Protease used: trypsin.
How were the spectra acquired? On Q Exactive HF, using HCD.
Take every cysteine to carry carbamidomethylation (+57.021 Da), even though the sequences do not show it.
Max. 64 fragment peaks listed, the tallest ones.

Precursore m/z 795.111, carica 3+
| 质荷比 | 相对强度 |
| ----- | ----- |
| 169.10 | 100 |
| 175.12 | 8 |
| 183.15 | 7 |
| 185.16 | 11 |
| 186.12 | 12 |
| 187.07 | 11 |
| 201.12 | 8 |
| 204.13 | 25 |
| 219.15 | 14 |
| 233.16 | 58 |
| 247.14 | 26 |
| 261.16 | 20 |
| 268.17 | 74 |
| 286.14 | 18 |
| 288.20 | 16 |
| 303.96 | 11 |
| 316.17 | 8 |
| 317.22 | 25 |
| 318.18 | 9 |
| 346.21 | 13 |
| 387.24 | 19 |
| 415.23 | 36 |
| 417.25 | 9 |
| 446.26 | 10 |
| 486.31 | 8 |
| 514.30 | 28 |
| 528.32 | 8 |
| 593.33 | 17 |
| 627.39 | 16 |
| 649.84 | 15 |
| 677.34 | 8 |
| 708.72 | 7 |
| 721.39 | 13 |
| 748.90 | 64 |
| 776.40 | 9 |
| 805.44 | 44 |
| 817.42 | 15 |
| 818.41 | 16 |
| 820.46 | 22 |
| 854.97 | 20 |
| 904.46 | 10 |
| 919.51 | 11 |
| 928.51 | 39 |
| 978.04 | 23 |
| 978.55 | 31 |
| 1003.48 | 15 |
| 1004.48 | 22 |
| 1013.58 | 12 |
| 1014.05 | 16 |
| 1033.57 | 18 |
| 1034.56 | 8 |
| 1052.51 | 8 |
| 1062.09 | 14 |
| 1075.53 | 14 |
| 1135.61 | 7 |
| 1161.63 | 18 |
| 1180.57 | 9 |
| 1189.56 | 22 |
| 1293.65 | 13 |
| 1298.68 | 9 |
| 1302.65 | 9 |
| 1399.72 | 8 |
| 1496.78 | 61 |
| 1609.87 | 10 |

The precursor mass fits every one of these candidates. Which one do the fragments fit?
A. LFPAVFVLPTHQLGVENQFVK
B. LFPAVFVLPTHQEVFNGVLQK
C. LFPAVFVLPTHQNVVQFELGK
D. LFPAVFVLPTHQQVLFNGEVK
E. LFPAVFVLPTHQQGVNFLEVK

LFPAVFVLPTHQNVVQFELGK (C). Matches among the b and y ions: 18 for A, 17 for B, 22 for C, 18 for D and 17 for E.

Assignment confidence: 0.99
Peak labels: 169.10 = internal-PA, 268.17 = internal-PAV, 748.90 = y13++, 1496.78 = y13+, 233.16 = a2+, 805.44 = y14++, 928.51 = y16++, 415.23 = internal-FPAV, 978.55 = y17++ isotope, 514.30 = internal-PAVFV, 247.14 = internal-VF, 204.13 = y2+, 317.22 = y3+, 978.04 = y17++, 820.46 = y7+, 261.16 = b2+, 854.97 = y15++, 1161.63 = y10+, 1033.57 = y9+, 593.33 = y5+, 627.39 = internal-PAVFVL, 649.84 = y11++, 1062.09 = y19++, 219.15 = internal-VF-CO, 721.39 = y6+, 346.21 = internal-VFV, 186.12 = y2-H2O+, 1609.87 = y14+, 446.26 = y4+, 318.18 = internal-AVF, 417.25 = internal-AVFV, 1298.68 = y11+, 316.17 = internal-FPA, 677.34 = internal-PTHQNV, 1399.72 = y12+, 528.32 = b5+, 1135.61 = y20++